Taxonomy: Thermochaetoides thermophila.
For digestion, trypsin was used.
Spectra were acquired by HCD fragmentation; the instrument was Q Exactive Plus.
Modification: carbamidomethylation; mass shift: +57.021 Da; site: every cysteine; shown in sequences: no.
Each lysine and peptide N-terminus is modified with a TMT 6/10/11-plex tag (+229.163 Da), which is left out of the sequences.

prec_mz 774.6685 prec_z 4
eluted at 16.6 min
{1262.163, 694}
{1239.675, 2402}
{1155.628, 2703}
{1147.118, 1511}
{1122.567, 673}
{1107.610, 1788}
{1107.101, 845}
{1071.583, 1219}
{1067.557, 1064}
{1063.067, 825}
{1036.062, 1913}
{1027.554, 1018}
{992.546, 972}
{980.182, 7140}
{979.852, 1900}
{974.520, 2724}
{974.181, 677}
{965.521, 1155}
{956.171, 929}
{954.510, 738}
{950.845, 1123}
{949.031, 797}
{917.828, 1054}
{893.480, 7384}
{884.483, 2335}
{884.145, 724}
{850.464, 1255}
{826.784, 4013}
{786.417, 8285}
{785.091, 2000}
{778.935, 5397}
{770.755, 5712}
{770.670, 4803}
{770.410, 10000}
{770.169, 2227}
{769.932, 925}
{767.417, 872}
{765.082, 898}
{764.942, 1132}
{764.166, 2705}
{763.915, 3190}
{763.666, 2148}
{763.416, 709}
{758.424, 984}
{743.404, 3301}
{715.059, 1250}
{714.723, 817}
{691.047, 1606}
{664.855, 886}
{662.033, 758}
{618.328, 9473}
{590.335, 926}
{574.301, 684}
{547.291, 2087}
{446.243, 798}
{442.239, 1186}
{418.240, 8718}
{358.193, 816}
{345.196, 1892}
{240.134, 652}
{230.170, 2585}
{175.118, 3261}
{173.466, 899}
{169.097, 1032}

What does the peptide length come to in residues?
The peptide is 27 residues long.

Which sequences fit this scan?
DTTAPAPAASSKPNPFGGARPIDTAAR (near certain)

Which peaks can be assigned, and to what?
169.097,internal AP
175.118,y(1)
230.170,cleaved tag
240.134,internal APA
345.196,b(1)
418.240,y(4)
446.243,b(2)
547.291,b(3)
590.335,a(4)
618.328,b(4)
662.033,y(17)^3
664.855,y(13)^2
691.047,y(18)^3
714.723,y(19)^3
715.059,y(19)^3 isotope
743.404,y(7)
758.424,a(6)
769.932,b(12)-H2O^2
770.169,prec-H2O^4
770.410,y(15)^2
770.755,y(21)^3
778.935,b(12)^2
785.091,b(20)^3
786.417,b(6)
826.784,y(23)^3
850.464,y(24)^3
884.145,y(25)^3
884.483,b(14)^2
893.480,b(23)^3
917.828,y(26)^3
949.031,y(16)^2
950.845,b(25)^3
954.510,b(8)
974.520,b(26)^3
992.546,y(17)^2
1027.554,y(10)
1036.062,y(18)^2
1063.067,y(19)-NH3^2
1067.557,y(11)-NH3
1071.583,y(19)^2
1107.101,y(20)^2
1107.610,y(20)^2 isotope
1147.118,y(21)-NH3^2
1155.628,y(21)^2
1239.675,y(23)^2

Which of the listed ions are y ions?
y1, y4, y7, y10, y13, y15, y16, y17, y18, y19, y20, y21, y23, y24, y25 and y26.

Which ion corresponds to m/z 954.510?
The peak at m/z 954.510 is assigned to b(8), which represents the first 8 residues (DTTAPAPA), charge 1+.